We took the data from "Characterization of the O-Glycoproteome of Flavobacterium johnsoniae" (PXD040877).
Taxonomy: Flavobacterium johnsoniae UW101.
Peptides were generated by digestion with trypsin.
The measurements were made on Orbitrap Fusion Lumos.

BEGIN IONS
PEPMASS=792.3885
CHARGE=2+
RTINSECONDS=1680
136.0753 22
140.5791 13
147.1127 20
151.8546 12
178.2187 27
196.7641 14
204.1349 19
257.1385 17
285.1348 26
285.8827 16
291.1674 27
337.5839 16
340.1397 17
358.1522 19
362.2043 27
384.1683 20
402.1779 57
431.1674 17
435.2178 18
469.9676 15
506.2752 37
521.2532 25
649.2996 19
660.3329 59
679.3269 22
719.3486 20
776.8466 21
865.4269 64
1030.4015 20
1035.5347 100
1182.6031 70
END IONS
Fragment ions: 147.1127 = y1, 204.1349 = y2, 291.1674 = y3, 362.2043 = y4, 679.3269 = y7, 865.4269 = y9, 1035.5347 = y11, 1182.6031 = y12, 660.3329 = y13²⁺, 402.1779 = b3, 719.3486 = b6, 384.1683 = b3-H2O, 257.1385 = int HF-CO, 285.1348 = int HF, 136.0753 = Y immonium
Match: YTHFGISVTTDASGK - 99%
Modified residues: none
Calculated mass: 1582.7627 Da
Precursor mass error: -0.2 ppm
Bond coverage: 9 of 14
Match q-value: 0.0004
From protein: Allergen V5/Tpx-1 family protein (Fjoh_4541, A5FB75)
Neutral mass: 1582.762 Da
Cleavage: one end was not made by the enzyme